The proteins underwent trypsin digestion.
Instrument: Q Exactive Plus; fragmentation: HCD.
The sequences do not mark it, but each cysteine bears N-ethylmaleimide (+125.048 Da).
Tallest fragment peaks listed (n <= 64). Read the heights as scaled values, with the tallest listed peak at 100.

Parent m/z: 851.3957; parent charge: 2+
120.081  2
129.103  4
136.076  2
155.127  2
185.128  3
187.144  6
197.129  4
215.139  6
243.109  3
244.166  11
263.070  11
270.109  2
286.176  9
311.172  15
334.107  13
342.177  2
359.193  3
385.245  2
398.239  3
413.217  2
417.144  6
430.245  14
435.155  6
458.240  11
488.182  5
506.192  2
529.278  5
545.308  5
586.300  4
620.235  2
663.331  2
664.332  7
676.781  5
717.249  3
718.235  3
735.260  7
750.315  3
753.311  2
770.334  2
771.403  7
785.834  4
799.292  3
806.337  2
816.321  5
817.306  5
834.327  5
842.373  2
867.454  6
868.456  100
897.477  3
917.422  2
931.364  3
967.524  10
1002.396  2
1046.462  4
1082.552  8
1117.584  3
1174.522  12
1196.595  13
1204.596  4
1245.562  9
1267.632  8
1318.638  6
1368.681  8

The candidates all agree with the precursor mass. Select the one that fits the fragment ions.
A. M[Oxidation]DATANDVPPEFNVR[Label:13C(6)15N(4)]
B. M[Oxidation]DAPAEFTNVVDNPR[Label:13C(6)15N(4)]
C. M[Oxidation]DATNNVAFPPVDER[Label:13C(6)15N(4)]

The answer is M[Oxidation]DATANDVPPEFNVR[Label:13C(6)15N(4)], option A.

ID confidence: 99%
Peaks accounted for:
immonium F 120.081
y1 185.128
internal-VP 197.129
b2 263.070
b3-CH4SO 270.109
b3 334.107
y3 398.239
b4-H2O 417.144
b4 435.155
b5-H2O 488.182
b5 506.192
y4 545.308
b6 620.235
b7-H2O 717.249
b7-NH3 718.235
b7 735.260
b8-CH4SO 770.334
y6 771.403
a8 806.337
b8-H2O 816.321
b8-NH3 817.306
b8 834.327
y7 868.456
y8 967.524
y9 1082.552
y10 1196.595
y11 1267.632
y12 1368.681